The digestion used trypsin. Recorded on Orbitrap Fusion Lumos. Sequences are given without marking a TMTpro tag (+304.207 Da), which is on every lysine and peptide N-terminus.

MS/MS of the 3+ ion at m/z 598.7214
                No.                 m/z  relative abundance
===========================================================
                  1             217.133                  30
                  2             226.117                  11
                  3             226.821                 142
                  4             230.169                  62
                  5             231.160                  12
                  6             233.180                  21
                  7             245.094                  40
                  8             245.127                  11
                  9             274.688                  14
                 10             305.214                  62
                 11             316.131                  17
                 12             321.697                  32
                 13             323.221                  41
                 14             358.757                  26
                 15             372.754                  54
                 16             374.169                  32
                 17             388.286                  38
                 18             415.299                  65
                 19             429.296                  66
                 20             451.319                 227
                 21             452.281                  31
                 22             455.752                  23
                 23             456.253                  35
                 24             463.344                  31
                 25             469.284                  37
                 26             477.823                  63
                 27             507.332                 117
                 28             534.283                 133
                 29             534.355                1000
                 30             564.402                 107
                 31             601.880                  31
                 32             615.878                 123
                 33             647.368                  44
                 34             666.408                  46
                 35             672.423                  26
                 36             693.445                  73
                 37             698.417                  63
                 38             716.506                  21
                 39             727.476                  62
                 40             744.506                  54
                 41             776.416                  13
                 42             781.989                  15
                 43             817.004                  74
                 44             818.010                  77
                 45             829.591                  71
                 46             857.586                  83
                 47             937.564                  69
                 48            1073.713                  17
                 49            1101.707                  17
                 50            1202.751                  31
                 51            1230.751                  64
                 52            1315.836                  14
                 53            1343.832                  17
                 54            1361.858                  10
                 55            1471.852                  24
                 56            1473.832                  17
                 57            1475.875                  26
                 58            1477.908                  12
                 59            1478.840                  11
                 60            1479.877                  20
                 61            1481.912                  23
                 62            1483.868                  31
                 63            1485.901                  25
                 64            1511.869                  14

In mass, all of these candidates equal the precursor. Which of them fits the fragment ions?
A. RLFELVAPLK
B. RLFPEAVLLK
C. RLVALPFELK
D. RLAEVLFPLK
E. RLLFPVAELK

RLVALPFELK, choice C. How many b and y ions does each candidate match? 7 for A, 7 for B, 16 for C, 8 for D and 9 for E.

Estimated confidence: firm
Ion assignments: b1++ at 231.160; tag ion at 305.214; b4++ at 372.754; internal-PFE at 374.169; b5++ at 429.296; y1 at 451.319; y5++ at 469.284; b6++ at 477.823; y2 at 564.402; y8-H2O++ at 601.880; b8++ at 615.878; b9++ at 672.423; y3 at 693.445; a4 at 716.506; b4-NH3 at 727.476; b4 at 744.506; a5 at 829.591; b5 at 857.586; y5 at 937.564; a7 at 1073.713; b7 at 1101.707; y8-H2O at 1202.751; b8 at 1230.751; y9-H2O at 1315.836; b9 at 1343.832